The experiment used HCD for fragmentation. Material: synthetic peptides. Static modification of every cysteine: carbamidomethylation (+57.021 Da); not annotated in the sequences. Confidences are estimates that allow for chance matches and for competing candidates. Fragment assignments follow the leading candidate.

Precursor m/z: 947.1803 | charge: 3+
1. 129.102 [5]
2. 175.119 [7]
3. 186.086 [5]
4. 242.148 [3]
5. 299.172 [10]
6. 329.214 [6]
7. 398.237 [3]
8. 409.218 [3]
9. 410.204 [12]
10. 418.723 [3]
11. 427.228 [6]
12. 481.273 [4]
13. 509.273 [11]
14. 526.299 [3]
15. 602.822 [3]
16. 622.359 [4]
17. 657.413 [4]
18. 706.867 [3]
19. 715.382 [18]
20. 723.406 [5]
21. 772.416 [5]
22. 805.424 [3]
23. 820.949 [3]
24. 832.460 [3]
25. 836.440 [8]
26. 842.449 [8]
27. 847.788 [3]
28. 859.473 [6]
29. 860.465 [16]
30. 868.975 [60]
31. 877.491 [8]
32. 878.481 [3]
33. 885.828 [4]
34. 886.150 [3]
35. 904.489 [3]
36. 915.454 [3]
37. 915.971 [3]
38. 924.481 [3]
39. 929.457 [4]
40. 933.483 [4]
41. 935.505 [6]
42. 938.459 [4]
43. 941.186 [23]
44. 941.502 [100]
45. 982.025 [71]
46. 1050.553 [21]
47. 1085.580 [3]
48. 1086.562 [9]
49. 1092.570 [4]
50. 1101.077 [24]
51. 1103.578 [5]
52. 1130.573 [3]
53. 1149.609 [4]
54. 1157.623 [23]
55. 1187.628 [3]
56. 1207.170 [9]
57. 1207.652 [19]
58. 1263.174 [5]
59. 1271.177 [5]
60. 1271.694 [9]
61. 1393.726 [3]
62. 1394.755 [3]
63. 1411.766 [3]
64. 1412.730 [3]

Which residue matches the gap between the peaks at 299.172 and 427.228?
Measured gap 128.056 versus residue mass 128.059: a match to glutamine (Q).

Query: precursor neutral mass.
In daltons, 2838.519, from (m/z − 1.00728) × 3.

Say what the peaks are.
175.12: y1 | 186.09: b2 | 242.15: internal LQ | 299.17: b3 | 329.21: y6 2+ | 398.24: internal GLQV | 409.22: b4-H2O | 410.20: b4-NH3 | 427.23: b4 | 509.27: b5-NH3 | 526.30: b5 | 602.82: y11 2+ | 622.36: b6-NH3 | 657.41: y6 | 706.87: y13-NH3 2+ | 715.38: y13 2+ | 723.41: b7-NH3 | 847.79: y23 3+ | 859.47: b8-H2O | 860.47: b8-NH3 | 868.98: y16 2+ | 877.49: b8 | 904.49: y25 3+ | 924.48: y17-H2O 2+ | 933.48: y17 2+ | 941.19: precursor-H2O 3+ | 941.50: precursor-NH3 3+ | 982.03: y18 2+ | 1050.55: y9 | 1085.58: b10-H2O | 1086.56: b10-NH3 | 1092.57: y20-NH3 2+ | 1101.08: y20 2+ | 1103.58: b10 | 1130.57: y10-NH3 | 1157.62: y21 2+ | 1187.63: y11-NH3 | 1207.17: y22 2+ | 1271.18: y23 2+ | 1393.73: b13-NH3 | 1411.77: y13-H2O | 1412.73: y13-NH3

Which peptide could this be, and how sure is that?
QGLQVLTHPEPPLPQGPYTEGVLGRR
Assignment confidence: secure
Other candidates: nothing close